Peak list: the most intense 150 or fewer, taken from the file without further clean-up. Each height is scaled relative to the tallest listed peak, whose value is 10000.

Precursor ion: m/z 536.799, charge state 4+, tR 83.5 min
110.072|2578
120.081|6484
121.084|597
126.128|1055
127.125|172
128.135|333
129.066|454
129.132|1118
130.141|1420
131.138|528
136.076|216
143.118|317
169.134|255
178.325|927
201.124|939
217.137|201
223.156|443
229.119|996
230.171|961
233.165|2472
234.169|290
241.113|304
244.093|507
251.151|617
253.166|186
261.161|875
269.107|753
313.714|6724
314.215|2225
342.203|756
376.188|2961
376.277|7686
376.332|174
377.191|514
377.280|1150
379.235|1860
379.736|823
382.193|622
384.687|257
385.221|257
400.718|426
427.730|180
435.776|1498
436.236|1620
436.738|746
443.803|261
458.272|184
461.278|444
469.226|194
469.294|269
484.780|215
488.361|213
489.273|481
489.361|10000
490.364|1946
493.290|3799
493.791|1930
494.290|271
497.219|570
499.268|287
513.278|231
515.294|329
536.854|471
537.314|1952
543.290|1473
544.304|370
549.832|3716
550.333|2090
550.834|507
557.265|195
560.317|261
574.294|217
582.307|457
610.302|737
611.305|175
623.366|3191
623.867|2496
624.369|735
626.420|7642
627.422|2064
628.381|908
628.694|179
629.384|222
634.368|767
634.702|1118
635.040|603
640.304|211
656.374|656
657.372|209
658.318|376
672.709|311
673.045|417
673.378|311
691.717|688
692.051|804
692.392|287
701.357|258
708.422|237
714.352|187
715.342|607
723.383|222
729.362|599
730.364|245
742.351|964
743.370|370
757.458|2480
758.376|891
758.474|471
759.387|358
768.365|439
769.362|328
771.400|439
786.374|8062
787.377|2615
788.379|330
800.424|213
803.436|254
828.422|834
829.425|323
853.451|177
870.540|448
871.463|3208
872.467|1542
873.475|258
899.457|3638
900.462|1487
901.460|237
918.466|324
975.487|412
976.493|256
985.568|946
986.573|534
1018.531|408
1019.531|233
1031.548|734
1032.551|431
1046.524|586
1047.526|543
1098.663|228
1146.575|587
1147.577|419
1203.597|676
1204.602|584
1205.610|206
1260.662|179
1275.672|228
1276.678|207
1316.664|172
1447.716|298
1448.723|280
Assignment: AGDLRDTGIFLDLMHLK[+229.1629] [confident, 99%]
Molecular formula: C93[13C]4H159N24[15N]O27S | Calculated mass: 2143.1663 Da | Matched intensity: 83% | Source protein: X-ray repair cross-complementing protein 6 (XRCC6, P12956) | Measured neutral mass: 2143.167 Da | Residues whose order the peaks leave open: L4-R5, D6-T7
Fragment ions: {"110.072": "immonium H", "120.081": "immonium F", "121.084": "immonium F iso1", "126.128": "reporter", "127.125": "reporter", "128.135": "reporter", "129.132": "reporter", "130.141": "reporter", "131.138": "reporter", "201.124": "DL-CO internal", "223.156": "HL-CO internal", "229.119": "DL internal", "230.171": "tag ion", "233.165": "IF-CO internal", "234.169": "IF-CO internal iso1", "241.113": "MH-CO internal", "244.093": "b3", "251.151": "HL internal", "261.161": "IF internal", "269.107": "MH internal", "313.714": "y3++", "314.215": "y3++ iso1", "342.203": "LDL internal", "376.188": "FLD internal", "376.277": "y1", "377.191": "FLD internal iso1", "377.280": "y1 iso1", "379.235": "y4++", "379.736": "y4++ iso1", "382.193": "LMH internal", "384.687": "b8-H2O++", "385.221": "DLR internal", "435.776": "y5++", "484.780": "y6-NH3++", "489.273": "IFLD internal", "489.361": "y2", "490.364": "y2 iso1", "493.290": "y6++", "493.791": "y6++ iso1", "494.290": "y6++ iso2", "497.219": "DLMH internal", "513.278": "b5", "549.832": "y7++", "550.333": "y7++ iso1", "550.834": "y7++ iso2", "610.302": "b6-H2O", "611.305": "b6-H2O iso1", "623.366": "y8++", "623.867": "y8++ iso1", "624.369": "y8++ iso2", "626.420": "y3", "627.422": "y3 iso1", "634.368": "y14+++", "634.702": "y14+++ iso1", "635.040": "y14+++ iso2", "672.709": "y15+++", "673.045": "y15+++ iso1", "673.378": "y15+++ iso2", "691.717": "y16+++", "692.051": "y16+++ iso1", "701.357": "a7", "708.422": "y10++", "729.362": "b7", "730.364": "b7 iso1", "757.458": "y4", "758.376": "a8", "768.365": "b8-H2O", "769.362": "b8-H2O iso1", "786.374": "b8", "787.377": "b8 iso1", "788.379": "b8 iso2", "828.422": "b15++", "870.540": "y5", "871.463": "a9", "872.467": "a9 iso1", "873.475": "a9 iso2", "899.457": "b9", "900.462": "b9 iso1", "901.460": "b9 iso2", "985.568": "y6", "986.573": "y6 iso1", "1018.531": "a10", "1019.531": "a10 iso1", "1046.524": "b10", "1047.526": "b10 iso1", "1098.663": "y7"}

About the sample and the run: Species sampled: Homo sapiens. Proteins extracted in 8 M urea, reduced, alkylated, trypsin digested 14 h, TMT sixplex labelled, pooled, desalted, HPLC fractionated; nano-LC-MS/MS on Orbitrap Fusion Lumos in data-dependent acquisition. Sample details: material: cultured cells. Enzyme: trypsin. Mass spectrometer: Orbitrap Fusion Lumos. Fragmentation method: HCD.